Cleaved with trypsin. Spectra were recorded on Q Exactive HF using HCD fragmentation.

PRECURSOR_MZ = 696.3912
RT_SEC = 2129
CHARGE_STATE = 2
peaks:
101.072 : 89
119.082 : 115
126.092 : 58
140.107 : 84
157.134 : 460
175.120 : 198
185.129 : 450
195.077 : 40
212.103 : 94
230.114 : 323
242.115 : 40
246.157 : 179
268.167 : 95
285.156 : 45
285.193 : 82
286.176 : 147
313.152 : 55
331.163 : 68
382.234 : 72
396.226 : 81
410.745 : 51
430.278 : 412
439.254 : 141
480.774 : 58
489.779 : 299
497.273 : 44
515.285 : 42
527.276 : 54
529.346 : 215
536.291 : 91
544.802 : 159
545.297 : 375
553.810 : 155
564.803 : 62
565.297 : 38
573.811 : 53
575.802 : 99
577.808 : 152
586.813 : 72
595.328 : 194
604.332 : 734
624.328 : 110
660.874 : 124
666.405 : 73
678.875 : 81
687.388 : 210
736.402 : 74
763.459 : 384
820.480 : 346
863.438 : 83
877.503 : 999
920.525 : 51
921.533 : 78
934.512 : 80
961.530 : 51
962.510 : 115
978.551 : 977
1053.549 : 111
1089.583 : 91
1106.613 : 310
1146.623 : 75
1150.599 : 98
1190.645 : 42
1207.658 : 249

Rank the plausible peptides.
ALTQTGGPHVK[+56.0262]AR
Confidence: 0.90

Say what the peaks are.
- imm(Q), 101.07
- a2, 157.13
- y1, 175.12
- b2, 185.13
- internal GGP, 212.10
- internal TQ, 230.11
- y2, 246.16
- b3-H2O, 268.17
- b3, 286.18
- internal TGGP, 313.15
- internal TQT, 331.16
- y6(2+), 382.23
- b4-H2O, 396.23
- y7(2+), 410.75
- y3, 430.28
- y8(2+), 439.25
- y9-H2O(2+), 480.77
- y9(2+), 489.78
- b5-H2O, 497.27
- b5, 515.29
- y4, 529.35
- y10-H2O(2+), 544.80
- y10-NH3(2+), 545.30
- y10(2+), 553.81
- y11-H2O(2+), 595.33
- y11(2+), 604.33
- y12(2+), 660.87
- y5, 666.41
- p-H2O(2+), 687.39
- y6, 763.46
- y7, 820.48
- b9, 863.44
- y8, 877.50
- a10, 934.51
- y9-NH3, 961.53
- b10, 962.51
- y9, 978.55
- y10-NH3, 1089.58
- y10, 1106.61
- b11, 1146.62
- y11, 1207.66

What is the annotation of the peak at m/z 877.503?
m/z 877.503 corresponds to y8, i.e. the last 8 residues (GGPHVKAR), charge 1+.

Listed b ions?
b2, b3, b5, b9, b10 and b11.

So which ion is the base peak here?
Ion: y8. m/z: 877.503. Corresponds to the last 8 residues (GGPHVKAR), charge 1+.

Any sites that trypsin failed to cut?
It has none.